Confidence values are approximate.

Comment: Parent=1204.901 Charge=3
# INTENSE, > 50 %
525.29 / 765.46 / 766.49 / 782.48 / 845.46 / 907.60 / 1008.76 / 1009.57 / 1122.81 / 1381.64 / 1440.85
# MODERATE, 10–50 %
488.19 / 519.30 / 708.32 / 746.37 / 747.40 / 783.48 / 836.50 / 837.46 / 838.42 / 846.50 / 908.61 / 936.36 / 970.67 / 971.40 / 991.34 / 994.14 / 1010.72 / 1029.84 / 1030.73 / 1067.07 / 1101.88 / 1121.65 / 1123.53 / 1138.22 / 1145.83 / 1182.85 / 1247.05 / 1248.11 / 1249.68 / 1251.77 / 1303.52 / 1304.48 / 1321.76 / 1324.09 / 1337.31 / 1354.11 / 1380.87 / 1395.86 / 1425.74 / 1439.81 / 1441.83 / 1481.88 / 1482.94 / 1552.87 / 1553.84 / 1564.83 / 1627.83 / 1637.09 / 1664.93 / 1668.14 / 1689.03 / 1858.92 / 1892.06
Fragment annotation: 708.32 y6 | 765.46 y7 +G | 836.50 y8 +A | 907.60 y9 +A | 1008.76 y10 +T | 1121.65 y11 +L | 1249.68 y12 +Q | 1627.83 y15 +FC(+57.02)A | 782.48 b7 | 1067.07 b20++ | 1182.85 b22++ +C(+57.02)A | 1354.11 b25++ +QLT | 1481.88 b29++ | 1138.22 b21-H2O++ | 936.36 b9 or b18++ | 1303.52 b24++ or y24++ | 766.49 y7 13C | 783.48 b7 13C | 837.46 y8 13C | 908.61 y9 13C | 1009.57 y10 13C
Possible sequences:
#1 THLEEGDGPAHALWGAIDDFC(+57.02)AQLTAAGGYLAER (high)
Chemical formula: C158H234N44O52S | Share of listed intensity explained: 38% | Bond coverage: 11 of 33 | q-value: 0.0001 | Observed mass: 3611.681 Da | Order not shown by the fragments: T1-D7, G8-D19, C21-A22, Y30-R34

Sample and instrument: Source species: Cutibacterium granulosum DSM 20700. For digestion, trypsin was used. The fragmentation method was CID, and the measurements were made on Orbitrap Fusion Lumos. Expect fragment mass errors of up to 0.5 m/z.